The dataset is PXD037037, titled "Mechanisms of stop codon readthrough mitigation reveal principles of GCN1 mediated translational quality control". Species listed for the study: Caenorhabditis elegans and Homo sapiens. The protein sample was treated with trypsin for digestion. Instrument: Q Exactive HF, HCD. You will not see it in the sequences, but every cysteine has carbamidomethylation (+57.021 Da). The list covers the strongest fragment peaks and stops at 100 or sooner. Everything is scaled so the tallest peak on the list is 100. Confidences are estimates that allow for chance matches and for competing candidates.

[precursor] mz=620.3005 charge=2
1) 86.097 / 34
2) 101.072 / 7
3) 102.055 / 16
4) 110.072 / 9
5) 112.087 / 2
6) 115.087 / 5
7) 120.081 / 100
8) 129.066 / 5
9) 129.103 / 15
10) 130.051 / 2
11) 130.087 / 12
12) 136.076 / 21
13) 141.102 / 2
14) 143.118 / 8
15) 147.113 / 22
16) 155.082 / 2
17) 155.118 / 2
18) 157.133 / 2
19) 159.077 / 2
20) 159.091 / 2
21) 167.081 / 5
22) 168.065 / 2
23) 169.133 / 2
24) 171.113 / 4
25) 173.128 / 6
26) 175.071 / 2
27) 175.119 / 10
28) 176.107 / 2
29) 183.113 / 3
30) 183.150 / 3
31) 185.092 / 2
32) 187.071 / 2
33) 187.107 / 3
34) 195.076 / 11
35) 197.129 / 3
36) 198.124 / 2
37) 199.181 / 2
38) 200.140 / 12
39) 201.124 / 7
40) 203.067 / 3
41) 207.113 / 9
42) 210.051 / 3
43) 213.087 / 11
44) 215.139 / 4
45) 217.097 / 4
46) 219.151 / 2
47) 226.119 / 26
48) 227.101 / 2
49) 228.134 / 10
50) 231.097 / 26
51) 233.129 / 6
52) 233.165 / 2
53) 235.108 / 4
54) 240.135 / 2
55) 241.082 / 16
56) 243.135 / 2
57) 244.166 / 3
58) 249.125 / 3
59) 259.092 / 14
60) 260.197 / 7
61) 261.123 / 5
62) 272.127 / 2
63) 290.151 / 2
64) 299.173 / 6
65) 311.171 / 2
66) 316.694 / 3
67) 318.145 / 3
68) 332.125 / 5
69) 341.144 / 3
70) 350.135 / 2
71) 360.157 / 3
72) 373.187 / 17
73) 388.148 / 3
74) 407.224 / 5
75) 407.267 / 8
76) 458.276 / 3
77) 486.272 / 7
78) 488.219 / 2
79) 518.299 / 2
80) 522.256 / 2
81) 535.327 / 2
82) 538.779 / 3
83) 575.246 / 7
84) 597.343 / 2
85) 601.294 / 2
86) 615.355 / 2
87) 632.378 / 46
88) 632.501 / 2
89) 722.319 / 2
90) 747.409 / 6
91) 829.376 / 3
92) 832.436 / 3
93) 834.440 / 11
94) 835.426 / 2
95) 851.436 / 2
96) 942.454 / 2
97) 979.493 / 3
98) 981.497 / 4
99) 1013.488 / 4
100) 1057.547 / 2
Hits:
#1 EEFSDPQFIK (99%)
Modified residues: none; Chemical formula: C57H82N12O19; Precursor mass error: +3.7 ppm; Share of listed intensity explained: 64%; Backbone bonds with an ion: 8 of 9; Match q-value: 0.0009; Source protein: Glutaredoxin 3 (glrx-3, H2KZJ5); Protein positions: 220-229; Species: Caenorhabditis elegans; Neutral mass: 1238.586 Da
Matched peaks: y1 +K (147.113); y2 +I (260.197); y3 +F (407.267); y4 +Q (535.327); y5 +P (632.378); y5(2+) (316.694); y6 +D (747.409); y7 +S (834.440); y8 +F (981.497); b2 +EE (259.092); y1-18 (129.103); y1-17 (130.087); y4-17 (518.299); y5-17 (615.355); b2-18 (241.082); b3-18 (388.148); a1 (102.055); a2 (231.097); SD-28 internal (175.071); DP-28 internal (185.092); PQ-28 internal (198.124); SD internal (203.067); FS-28 internal (207.113); DP internal (213.087); FS-18 internal (217.097); PQ internal (226.119); FS internal (235.108); FSD-18 internal (332.125); DPQ internal (341.144); FSD internal (350.135); PQF internal (373.187); PQFI internal (486.272); DPQF internal (488.219); immonium L/I (86.097); immonium Q (101.072); immonium F (120.081)